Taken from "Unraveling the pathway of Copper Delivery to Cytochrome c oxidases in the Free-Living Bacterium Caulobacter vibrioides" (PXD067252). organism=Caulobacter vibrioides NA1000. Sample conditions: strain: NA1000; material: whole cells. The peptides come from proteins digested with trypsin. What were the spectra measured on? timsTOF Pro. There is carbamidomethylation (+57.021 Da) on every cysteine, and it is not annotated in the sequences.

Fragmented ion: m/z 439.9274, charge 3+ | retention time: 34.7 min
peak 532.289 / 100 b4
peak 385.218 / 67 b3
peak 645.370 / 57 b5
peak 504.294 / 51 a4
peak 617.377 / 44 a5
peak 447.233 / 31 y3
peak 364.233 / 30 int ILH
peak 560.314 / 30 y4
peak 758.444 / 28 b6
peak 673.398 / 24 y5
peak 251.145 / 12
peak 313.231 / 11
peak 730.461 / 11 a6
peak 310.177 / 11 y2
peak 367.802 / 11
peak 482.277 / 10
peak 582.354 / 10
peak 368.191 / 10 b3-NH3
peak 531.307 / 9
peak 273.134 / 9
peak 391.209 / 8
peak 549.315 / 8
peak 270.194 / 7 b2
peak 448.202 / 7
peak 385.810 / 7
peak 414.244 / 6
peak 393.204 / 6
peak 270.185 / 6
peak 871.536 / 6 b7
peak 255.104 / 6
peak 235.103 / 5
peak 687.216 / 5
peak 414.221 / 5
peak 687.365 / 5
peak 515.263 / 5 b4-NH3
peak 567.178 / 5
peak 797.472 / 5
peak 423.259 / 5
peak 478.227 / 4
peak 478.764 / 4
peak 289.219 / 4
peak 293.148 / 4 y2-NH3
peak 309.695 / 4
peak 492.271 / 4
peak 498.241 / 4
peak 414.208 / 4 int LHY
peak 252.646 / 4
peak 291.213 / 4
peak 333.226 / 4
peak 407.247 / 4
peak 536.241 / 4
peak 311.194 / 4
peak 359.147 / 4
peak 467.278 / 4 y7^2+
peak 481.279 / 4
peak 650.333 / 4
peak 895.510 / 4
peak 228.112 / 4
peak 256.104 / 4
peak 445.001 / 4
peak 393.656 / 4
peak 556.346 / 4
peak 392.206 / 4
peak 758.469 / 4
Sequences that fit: {"IRDFIILHYK": "secure, 99%"}
Modifications: none | Formula: C64H100N16O14 | Intensity explained: 67% | Cleavages seen: 7 of 9 | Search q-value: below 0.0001 | Neutral mass: 1316.760 Da | Order taken from the database: I1-R2, Y9-K10